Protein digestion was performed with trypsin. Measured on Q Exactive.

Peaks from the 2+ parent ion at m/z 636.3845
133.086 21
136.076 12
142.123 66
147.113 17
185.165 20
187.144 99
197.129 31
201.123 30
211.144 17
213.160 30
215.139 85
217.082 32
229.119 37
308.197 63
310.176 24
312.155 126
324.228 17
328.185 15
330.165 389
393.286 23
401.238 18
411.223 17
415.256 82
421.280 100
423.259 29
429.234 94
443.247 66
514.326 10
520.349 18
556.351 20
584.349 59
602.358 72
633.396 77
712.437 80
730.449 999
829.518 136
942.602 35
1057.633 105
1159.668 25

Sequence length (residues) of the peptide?
11 amino acid residues.

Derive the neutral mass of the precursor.
It is 1270.754 Da, since (m/z − 1.00728) × 2 gives that value.

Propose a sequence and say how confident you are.
ITDLVPPLLYK - 0.99

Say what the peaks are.
136.08: immonium Y; 147.11: y(1); 185.17: int. LV-CO; 187.14: a(2); 197.13: b(2)-H2O; 201.12: int. DL-CO; 211.14: int. PL; 213.16: int. LV; 215.14: b(2); 217.08: int. TD; 229.12: int. DL; 308.20: int. PPL; 310.18: y(2); 312.16: b(3)-H2O; 324.23: int. PLL; 328.19: int. DLV; 330.17: b(3); 415.26: a(4); 421.28: int. PPLL; 423.26: y(3); 429.23: int. TDLV; 443.25: b(4); 633.40: y(5); 730.45: y(6); 829.52: y(7); 942.60: y(8); 1057.63: y(9)